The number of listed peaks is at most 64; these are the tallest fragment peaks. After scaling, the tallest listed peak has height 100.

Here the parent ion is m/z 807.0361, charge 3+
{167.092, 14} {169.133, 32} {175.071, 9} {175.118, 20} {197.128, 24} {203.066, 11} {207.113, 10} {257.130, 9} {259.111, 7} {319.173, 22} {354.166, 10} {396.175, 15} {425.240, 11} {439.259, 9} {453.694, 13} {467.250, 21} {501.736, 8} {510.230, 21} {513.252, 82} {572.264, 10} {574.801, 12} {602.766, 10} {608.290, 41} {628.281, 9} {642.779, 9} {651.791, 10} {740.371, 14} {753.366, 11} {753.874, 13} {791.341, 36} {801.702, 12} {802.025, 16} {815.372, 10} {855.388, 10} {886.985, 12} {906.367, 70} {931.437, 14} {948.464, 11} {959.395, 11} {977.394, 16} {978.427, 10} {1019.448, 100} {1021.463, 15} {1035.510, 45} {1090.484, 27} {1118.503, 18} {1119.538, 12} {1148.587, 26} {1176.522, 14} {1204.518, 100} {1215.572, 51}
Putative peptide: DSFDDRGPSLNPVLDYDH[+57.0215]GSR - likely
Measured neutral mass: 2418.086 Da
Peak annotations: [(169.133, "internal PV-CO"), (175.071, "a2"), (175.118, "y1"), (197.128, "internal PV"), (203.066, "b2"), (257.130, "y4++"), (319.173, "y3"), (396.175, "y6++"), (425.240, "internal PVLD"), (510.230, "y8++"), (513.252, "y4"), (602.766, "b11++"), (608.290, "y10++"), (628.281, "y5"), (642.779, "b12-NH3++"), (791.341, "y6"), (906.367, "y7"), (977.394, "b9"), (1019.448, "y8"), (1090.484, "b10"), (1176.522, "a11"), (1204.518, "b11"), (1215.572, "y10")]

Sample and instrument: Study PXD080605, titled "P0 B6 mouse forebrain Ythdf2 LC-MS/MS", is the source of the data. Sample species: Mus musculus. Cleavage enzyme: trypsin. MS/MS on Q Exactive Plus, fragmentation by HCD.